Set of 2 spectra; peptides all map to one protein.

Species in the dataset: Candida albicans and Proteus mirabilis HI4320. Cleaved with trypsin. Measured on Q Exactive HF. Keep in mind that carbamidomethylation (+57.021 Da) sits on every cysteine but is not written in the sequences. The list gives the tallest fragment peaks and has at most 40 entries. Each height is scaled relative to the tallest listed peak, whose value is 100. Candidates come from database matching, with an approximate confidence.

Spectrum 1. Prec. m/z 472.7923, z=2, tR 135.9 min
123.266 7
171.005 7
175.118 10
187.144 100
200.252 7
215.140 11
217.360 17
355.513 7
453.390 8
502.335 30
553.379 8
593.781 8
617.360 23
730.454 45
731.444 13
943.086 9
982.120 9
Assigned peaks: y1 +R = 175.118 | y4 +TLL = 502.335 | y5 +D = 617.360 | y6 +L = 730.454 | b2 +TL = 215.140 | a2 = 187.144
Leading candidate: TLLDTLLR
P(correct): 0.99

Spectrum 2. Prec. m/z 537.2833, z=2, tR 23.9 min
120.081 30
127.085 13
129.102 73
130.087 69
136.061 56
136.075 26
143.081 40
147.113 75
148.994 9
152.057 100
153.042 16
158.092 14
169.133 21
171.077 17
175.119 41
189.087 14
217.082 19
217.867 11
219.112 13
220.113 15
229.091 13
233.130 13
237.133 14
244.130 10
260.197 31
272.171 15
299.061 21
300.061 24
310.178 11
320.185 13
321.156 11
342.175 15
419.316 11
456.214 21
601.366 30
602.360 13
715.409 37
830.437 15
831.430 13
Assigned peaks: y1 +K = 147.113 | y2 +I = 260.197 | y6 = 601.366 | y7 +N = 715.409 | y8 +D = 830.437 | b2 +AA = 143.081 | b3 +T = 244.130 | y1-H2O = 129.102 | y1-NH3 = 130.087 | int. NGG = 229.091 | int. GGNL = 342.175
Leading candidate: AATDNGGNLIK
P(correct): 0.99

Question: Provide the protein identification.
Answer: ATP synthase gamma chain (atpG, B4F0E6, Proteus mirabilis).

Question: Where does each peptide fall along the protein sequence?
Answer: TLLDTLLR (214-221), AATDNGGNLIK (249-259).

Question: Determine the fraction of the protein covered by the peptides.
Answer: A total of 19 of 287 residues (7%).